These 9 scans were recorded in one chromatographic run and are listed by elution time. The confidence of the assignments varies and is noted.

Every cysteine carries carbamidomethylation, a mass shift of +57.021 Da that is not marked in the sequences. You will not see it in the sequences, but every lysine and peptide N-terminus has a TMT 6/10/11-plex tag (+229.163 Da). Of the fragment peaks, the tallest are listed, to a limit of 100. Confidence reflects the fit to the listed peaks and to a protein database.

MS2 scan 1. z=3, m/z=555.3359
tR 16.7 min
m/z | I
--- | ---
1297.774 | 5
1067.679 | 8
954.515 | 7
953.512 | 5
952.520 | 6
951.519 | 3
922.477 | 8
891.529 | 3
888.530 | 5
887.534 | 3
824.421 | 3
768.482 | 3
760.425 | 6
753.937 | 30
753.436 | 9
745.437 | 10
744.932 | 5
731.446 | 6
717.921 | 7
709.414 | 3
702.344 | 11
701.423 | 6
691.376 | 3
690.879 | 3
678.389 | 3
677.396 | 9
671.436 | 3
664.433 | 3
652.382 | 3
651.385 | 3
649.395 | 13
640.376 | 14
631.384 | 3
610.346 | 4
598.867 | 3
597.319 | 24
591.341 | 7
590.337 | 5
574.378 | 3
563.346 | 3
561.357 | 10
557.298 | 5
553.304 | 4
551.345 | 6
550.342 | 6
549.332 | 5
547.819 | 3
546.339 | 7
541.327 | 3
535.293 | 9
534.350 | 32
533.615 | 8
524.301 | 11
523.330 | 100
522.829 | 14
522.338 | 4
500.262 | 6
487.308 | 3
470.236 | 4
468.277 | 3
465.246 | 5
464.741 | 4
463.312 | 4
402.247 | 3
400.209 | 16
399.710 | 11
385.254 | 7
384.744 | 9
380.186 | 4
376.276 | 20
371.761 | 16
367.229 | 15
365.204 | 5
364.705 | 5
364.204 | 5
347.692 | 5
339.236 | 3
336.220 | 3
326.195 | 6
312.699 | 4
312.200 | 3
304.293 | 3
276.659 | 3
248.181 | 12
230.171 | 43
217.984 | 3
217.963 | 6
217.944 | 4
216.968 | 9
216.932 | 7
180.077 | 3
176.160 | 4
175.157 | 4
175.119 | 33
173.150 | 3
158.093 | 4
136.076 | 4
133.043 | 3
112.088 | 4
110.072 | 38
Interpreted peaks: 175.119 y1; 385.254 y3; 371.761 y4 2+; 1067.679 y7; 534.350 y7 2+; 598.867 y8 2+; 1297.774 y9; 649.395 y9 2+; 367.229 b1; 468.277 b2; 597.319 b3; 347.692 b4 2+; 922.477 b6; 640.376 b7 2+; 745.437 b9 2+; 158.093 y1-NH3; 339.236 a1; 549.332 parent-H2O 3+; 110.072 Imm-H; 112.088 Imm-R-NH3; 230.171 cleaved tag
Likeliest peptide: HTEPVEKPLR - 99%

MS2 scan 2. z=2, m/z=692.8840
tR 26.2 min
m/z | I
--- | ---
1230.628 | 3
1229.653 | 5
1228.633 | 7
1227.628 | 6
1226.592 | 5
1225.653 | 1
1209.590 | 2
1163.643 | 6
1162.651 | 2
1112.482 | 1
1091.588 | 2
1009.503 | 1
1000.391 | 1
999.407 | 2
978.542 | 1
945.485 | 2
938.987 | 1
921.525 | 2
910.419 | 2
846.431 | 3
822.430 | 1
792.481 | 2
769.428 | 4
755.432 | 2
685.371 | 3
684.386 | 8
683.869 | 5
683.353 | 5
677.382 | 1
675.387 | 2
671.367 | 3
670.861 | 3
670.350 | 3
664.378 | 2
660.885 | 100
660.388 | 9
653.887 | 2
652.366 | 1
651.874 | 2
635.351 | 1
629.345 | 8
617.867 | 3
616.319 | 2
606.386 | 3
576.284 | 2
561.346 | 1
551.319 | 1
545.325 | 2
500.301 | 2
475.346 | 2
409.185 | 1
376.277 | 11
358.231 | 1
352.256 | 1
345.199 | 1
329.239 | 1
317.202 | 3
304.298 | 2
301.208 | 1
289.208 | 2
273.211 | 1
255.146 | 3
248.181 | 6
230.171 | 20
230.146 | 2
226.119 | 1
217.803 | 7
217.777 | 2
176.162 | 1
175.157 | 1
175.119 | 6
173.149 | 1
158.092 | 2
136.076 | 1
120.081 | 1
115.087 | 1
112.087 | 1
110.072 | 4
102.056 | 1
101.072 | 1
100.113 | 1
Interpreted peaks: 376.277 y1; 475.346 y2; 606.386 y3; 792.481 y5; 921.525 y6; 317.202 b1; 910.419 b6; 1009.503 b7; 616.319 b4-CH4SO; 289.208 a1; 660.885 parent-CH4SO 2+; 683.869 parent-H2O 2+; 102.056 Imm-E; 230.171 cleaved tag
Likeliest peptide: SM(ox)ESVMVK - 90%

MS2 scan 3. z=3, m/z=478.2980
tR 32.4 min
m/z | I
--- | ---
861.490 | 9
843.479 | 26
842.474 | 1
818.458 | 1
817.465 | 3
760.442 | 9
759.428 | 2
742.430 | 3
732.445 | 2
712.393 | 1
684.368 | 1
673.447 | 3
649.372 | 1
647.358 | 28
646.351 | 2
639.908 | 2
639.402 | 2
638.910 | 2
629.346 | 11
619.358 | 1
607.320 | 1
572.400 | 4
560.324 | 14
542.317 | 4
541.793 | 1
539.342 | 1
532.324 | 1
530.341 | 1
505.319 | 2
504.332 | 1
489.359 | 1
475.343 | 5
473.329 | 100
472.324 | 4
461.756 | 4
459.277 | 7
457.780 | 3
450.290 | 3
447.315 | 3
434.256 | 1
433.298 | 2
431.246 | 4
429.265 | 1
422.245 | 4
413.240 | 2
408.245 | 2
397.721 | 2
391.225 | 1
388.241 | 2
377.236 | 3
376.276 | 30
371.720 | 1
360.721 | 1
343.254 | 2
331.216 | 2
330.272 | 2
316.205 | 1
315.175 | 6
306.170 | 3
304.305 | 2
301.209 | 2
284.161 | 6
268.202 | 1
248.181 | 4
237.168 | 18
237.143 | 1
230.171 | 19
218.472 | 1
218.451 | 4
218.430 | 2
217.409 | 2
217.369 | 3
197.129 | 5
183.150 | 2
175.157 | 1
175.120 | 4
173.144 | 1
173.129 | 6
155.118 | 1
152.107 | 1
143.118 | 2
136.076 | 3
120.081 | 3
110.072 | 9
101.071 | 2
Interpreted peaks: 376.276 y1; 473.329 y2; 237.168 y2 2+; 572.400 y3; 673.447 y4; 301.209 b1; 388.241 b2; 459.277 b3; 560.324 b4; 647.358 b5; 760.442 b6; 861.490 b7; 542.317 b4-H2O; 629.346 b5-H2O; 742.430 b6-H2O; 843.479 b7-H2O; 619.358 a5; 732.445 a6; 197.129 int(VP); 230.171 cleaved tag
Likeliest peptide: ASATSLTVPK - 99%

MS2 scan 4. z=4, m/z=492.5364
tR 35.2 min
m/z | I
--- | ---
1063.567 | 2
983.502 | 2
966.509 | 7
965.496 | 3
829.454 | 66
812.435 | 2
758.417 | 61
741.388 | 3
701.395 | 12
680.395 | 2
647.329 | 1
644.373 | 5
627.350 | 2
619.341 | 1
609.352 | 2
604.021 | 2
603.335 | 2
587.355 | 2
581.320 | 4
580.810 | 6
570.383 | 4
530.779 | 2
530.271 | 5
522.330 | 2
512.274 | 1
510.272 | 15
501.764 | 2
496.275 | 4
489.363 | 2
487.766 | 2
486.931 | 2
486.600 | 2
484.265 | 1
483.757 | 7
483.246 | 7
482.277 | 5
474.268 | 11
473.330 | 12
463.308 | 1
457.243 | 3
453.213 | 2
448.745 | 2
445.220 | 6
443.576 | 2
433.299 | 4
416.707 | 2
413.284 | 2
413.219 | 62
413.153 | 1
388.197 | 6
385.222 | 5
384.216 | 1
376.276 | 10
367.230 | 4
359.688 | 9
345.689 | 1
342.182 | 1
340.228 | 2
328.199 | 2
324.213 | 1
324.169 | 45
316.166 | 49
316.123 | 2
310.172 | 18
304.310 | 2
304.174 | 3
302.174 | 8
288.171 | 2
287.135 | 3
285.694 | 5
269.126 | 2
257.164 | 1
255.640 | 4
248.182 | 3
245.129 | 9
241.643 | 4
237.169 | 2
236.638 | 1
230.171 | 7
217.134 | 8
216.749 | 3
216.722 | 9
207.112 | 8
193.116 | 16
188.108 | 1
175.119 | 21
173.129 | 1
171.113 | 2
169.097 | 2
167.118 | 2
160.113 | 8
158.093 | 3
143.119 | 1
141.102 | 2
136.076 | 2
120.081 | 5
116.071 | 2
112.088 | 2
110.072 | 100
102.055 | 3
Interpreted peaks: 376.276 y1; 473.330 y2; 237.169 y2 2+; 570.383 y3; 285.694 y3 2+; 644.373 y10 2+; 367.230 b1; 680.395 b4; 384.216 b5 2+; 983.502 b7; 965.496 b7-H2O; 483.246 b7-H2O 2+; 302.174 int(LTS); 102.055 Imm-E; 110.072 Imm-H; 230.171 cleaved tag
Likeliest peptide: HLAESESLLTSPPK - 99%

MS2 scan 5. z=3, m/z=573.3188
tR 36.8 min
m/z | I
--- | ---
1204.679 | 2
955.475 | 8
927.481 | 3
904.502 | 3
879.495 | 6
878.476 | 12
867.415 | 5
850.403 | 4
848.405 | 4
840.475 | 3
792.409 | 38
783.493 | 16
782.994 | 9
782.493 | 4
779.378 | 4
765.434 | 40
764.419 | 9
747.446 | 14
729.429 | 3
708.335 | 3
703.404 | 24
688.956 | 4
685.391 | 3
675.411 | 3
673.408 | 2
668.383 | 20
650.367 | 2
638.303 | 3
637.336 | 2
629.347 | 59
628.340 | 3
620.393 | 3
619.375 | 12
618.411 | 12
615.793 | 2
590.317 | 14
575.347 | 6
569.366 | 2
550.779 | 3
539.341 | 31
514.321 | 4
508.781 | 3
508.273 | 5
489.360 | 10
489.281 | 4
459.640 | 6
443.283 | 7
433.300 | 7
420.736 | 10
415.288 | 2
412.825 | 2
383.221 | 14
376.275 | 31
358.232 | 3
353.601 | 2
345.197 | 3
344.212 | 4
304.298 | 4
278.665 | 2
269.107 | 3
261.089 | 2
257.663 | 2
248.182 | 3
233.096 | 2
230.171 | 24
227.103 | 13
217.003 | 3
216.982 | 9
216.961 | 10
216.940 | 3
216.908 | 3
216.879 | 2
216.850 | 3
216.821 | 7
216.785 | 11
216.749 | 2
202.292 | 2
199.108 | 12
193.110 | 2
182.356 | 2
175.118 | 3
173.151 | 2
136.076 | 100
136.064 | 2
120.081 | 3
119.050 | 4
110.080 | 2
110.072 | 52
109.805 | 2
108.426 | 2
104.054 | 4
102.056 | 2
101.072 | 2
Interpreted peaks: 376.275 y1; 489.360 y2; 618.411 y3; 747.446 y4; 878.476 y5; 508.273 y6 2+; 358.232 b1; 590.317 b3; 703.404 b4; 840.475 b5; 420.736 b5 2+; 550.779 b7 2+; 729.429 y4-H2O; 685.391 b4-H2O; 675.411 a4; 101.072 Imm-Q; 102.056 Imm-E; 104.054 Imm-M; 110.072 Imm-H; 230.171 cleaved tag
Likeliest peptide: QMTIHMEELK - 99%
Likely co-fragmented peptide: NVADYYPEYK (3+, m/z 573.97): 443.283 b2; 514.321 b3; 539.341 y2; 629.347 b4; 668.383 y3; 765.434 y4; 792.409 b5; 955.475 b6

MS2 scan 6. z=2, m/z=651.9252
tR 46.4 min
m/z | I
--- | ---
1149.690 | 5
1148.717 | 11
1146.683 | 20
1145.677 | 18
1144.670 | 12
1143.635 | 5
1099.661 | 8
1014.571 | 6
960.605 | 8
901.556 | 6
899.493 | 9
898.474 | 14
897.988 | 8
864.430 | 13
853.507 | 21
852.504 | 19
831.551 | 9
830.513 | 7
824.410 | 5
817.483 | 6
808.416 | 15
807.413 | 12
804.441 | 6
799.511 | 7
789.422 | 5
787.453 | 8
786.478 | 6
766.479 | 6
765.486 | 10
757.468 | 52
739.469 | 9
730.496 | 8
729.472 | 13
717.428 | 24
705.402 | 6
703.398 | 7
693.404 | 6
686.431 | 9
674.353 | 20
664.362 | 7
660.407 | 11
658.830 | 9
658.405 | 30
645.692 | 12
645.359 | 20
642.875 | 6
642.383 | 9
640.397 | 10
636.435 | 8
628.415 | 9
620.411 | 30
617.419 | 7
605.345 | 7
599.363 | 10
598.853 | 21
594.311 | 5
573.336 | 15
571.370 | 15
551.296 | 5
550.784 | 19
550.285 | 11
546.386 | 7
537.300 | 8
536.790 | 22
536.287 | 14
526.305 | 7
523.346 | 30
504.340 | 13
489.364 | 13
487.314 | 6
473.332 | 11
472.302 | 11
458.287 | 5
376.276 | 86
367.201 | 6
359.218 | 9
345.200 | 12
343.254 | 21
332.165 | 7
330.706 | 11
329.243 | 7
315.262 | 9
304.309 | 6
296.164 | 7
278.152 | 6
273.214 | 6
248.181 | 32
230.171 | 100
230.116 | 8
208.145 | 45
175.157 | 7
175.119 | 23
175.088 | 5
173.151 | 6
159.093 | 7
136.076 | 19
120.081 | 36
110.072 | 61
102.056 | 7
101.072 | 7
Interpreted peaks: 376.276 y1; 504.340 y2; 617.419 y3; 730.496 y4; 831.551 y5; 960.605 y6; 343.254 b1; 472.302 b2; 573.336 b3; 686.431 b4; 799.511 b5; 487.314 y2-NH3; 315.262 a1; 101.072 Imm-Q; 102.056 Imm-E; 230.171 cleaved tag
Likeliest peptide: LETLIQK - 45%; alternatively LETLLQK - 45%
The sequence fits with Ile and with Leu.
Likely co-fragmented peptide: LLDSVPPTAIGHFK (3+, m/z 651.73): 523.346 y2; 660.407 y3; 717.428 y4; 757.468 b5; 830.513 y5

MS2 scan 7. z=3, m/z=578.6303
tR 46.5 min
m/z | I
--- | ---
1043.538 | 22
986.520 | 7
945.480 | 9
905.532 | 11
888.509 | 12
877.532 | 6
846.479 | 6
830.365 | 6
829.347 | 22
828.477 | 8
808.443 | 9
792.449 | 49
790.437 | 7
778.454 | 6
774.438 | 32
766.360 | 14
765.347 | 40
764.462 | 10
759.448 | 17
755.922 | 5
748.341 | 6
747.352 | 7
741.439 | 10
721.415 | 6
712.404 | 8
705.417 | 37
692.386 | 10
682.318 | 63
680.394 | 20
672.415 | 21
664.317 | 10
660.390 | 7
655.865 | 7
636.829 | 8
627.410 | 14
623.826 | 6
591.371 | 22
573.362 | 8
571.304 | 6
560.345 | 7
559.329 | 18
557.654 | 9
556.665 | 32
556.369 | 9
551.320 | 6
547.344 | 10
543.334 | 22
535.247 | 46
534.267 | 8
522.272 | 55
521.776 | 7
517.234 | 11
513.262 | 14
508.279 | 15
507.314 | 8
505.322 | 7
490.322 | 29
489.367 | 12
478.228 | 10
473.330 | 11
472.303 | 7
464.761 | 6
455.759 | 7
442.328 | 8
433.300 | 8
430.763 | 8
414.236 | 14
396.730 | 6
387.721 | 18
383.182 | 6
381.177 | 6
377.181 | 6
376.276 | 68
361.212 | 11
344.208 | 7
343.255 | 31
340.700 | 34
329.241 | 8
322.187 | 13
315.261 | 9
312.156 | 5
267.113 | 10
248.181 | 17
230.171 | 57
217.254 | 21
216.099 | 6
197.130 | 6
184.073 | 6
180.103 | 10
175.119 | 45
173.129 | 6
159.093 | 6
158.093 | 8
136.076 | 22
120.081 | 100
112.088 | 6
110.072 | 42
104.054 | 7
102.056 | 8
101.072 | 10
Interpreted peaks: 175.119 y1; 377.181 y3; 478.228 y4; 535.247 y5; 682.318 y6; 829.347 y7; 343.255 b1; 490.322 b2; 591.371 b3; 705.417 b4; 792.449 b5; 905.532 b6; 158.093 y1-NH3; 517.234 y5-H2O; 573.362 b3-H2O; 774.438 b5-H2O; 888.509 b6-NH3; 315.261 a1; 877.532 a6; 104.054 Imm-M; 112.088 Imm-R-NH3; 120.081 Imm-F; 230.171 cleaved tag
Likeliest peptide: IFTNSLM(ox)FGTSDR - 99%

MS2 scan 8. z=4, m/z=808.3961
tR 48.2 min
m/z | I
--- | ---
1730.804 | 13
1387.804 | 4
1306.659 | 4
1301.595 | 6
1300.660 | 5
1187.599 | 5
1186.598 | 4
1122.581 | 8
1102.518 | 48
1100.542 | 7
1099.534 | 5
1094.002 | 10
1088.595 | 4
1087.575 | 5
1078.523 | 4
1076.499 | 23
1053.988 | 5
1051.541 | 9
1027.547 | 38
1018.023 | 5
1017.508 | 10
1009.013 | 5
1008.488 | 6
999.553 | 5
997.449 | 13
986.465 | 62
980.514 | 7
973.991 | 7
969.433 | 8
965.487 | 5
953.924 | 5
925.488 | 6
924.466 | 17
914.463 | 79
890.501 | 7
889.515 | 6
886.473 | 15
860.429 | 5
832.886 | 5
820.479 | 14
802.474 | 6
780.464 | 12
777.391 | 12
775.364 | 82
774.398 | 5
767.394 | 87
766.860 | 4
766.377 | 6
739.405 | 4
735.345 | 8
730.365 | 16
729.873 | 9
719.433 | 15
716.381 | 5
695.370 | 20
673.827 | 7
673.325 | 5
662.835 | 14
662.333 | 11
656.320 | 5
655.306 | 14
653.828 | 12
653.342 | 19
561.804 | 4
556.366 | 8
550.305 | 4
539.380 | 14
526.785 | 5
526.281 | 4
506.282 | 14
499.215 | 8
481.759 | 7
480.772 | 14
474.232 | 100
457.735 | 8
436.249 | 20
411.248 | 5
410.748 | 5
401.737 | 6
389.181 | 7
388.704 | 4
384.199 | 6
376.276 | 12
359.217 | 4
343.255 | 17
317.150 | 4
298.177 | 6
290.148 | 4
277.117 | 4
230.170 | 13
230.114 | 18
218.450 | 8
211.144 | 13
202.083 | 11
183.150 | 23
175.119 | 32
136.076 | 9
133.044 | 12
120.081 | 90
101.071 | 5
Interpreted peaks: 175.119 y1; 290.148 y2; 474.232 y4; 775.364 y13 2+; 832.886 y14 2+; 953.924 y16 2+; 997.449 y17 2+; 1053.988 y18 2+; 1102.518 y19 2+; 735.345 y19 3+; 359.217 b1; 506.282 b2; 767.394 b4; 914.463 b5; 1027.547 b6; 1094.002 y19-NH3 2+; 886.473 a5; 999.553 a6; 183.150 int(LP-CO); 202.083 int(SN); 211.144 int(LP); 298.177 int(PLS); 655.306 int(PLSNQD); 656.320 int(PIREC); 101.071 Imm-Q; 120.081 Imm-F; 133.044 Imm-C(cam); 230.170 cleaved tag
Likeliest peptide: EFFNFLPLSNQDPAPIRECHDPSDR - 99%

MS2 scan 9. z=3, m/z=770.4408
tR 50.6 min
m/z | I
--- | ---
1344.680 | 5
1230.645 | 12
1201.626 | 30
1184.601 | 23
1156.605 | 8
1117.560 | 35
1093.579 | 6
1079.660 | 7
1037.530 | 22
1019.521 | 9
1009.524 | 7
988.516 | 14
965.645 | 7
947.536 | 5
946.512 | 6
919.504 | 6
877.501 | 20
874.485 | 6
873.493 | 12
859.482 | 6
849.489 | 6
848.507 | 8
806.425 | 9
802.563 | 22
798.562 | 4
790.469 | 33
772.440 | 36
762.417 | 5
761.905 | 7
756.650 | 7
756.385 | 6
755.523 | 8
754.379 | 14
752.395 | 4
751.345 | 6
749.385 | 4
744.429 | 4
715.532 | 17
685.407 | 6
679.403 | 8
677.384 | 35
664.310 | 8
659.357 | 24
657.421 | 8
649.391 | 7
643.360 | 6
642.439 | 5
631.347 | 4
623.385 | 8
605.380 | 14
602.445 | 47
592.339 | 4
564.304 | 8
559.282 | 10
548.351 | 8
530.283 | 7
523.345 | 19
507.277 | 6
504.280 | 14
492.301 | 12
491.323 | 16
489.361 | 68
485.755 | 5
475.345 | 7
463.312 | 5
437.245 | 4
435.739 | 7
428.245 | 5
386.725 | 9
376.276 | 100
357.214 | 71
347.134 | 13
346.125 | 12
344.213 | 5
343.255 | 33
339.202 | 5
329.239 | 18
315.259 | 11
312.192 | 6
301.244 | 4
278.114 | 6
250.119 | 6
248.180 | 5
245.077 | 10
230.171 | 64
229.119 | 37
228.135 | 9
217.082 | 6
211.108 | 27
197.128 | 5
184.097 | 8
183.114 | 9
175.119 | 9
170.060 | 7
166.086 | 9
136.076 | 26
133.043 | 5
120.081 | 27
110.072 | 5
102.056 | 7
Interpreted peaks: 376.276 y1; 489.361 y2; 602.445 y3; 715.532 y4; 802.563 y5; 1079.660 y7; 659.357 b4; 772.440 b5; 873.493 b6; 988.516 b7; 1117.560 b8; 1230.645 b9; 1344.680 b10; 346.125 int(TDE); 102.056 Imm-E; 136.076 Imm-Y; 230.171 cleaved tag
Likeliest peptide: QDSVITDEINYSLILK - 99%

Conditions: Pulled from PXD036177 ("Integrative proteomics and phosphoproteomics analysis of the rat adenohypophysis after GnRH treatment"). In terms of species, the sample is from Rattus norvegicus. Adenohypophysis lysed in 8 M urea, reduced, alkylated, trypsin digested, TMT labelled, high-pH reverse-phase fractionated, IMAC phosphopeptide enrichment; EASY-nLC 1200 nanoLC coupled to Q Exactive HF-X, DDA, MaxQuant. Experimental condition: material: adenohypophysis; multiplexed conditions: negative control and GnRH (gonadorelin) treated. Protease: trypsin. The spectra were recorded with HCD fragmentation.